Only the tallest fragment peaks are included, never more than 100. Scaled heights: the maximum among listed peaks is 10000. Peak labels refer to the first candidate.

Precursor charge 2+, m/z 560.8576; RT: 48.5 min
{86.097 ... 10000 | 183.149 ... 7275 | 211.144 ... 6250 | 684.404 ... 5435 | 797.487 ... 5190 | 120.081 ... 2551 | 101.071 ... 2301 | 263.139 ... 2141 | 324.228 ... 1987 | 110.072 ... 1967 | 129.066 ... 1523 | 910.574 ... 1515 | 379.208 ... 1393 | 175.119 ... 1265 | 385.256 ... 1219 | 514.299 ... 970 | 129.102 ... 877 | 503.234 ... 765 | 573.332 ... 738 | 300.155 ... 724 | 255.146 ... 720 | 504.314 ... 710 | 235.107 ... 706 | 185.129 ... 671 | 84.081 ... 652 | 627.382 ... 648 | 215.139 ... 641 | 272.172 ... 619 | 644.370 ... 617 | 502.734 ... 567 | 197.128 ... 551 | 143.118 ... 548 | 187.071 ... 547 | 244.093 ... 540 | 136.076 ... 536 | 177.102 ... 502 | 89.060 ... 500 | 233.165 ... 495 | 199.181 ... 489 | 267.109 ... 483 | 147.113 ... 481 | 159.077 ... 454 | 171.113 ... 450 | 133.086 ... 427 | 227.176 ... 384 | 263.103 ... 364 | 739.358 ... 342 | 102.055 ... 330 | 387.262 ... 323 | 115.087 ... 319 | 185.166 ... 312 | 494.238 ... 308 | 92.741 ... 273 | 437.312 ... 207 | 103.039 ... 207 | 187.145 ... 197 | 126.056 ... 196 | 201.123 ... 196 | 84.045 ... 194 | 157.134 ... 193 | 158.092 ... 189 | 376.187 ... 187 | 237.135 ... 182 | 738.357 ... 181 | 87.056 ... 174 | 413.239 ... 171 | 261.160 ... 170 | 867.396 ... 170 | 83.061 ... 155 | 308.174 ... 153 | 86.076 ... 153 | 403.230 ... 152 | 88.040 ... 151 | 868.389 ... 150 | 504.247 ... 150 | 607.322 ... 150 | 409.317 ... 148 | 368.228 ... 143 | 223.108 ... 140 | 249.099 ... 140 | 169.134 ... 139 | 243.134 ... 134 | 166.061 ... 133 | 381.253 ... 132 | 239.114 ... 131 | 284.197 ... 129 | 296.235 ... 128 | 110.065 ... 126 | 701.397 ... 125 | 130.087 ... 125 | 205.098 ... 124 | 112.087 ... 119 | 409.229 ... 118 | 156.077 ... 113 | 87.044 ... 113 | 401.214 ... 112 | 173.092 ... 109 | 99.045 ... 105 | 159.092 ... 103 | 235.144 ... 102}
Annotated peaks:
* 84.045 = imm(E-H2O)
* 86.097 = imm(L/I)
* 102.055 = imm(E)
* 112.087 = imm(R-NH3)
* 143.118 = int. LG-CO
* 158.092 = y1-NH3
* 171.113 = int. LG
* 175.119 = y1
* 183.149 = a2
* 199.181 = int. IL-CO
* 211.144 = b2
* 215.139 = int. IE-CO
* 227.176 = int. IL
* 243.134 = int. IE
* 255.146 = y2-NH3
* 272.172 = y2
* 284.197 = int. ILG
* 296.235 = a3
* 300.155 = int. GIE
* 324.228 = b3
* 368.228 = y3-NH3
* 381.253 = int. PILG
* 385.256 = y3
* 409.317 = a4
* 413.239 = int. LGIE
* 437.312 = b4
* 504.314 = y9²⁺
* 514.299 = y4
* 627.382 = y5
* 684.404 = y6
* 797.487 = y7
* 910.574 = y8
Proposed sequence: LPILGIELPR
Probability correct: 0.99
Runners-up: none
Elemental formula: C53H93N13O13; Monoisotopic mass: 1119.7016 Da; Error: -0.8 ppm; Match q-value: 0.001

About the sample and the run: Digestion was done with trypsin. Data were collected on Q Exactive.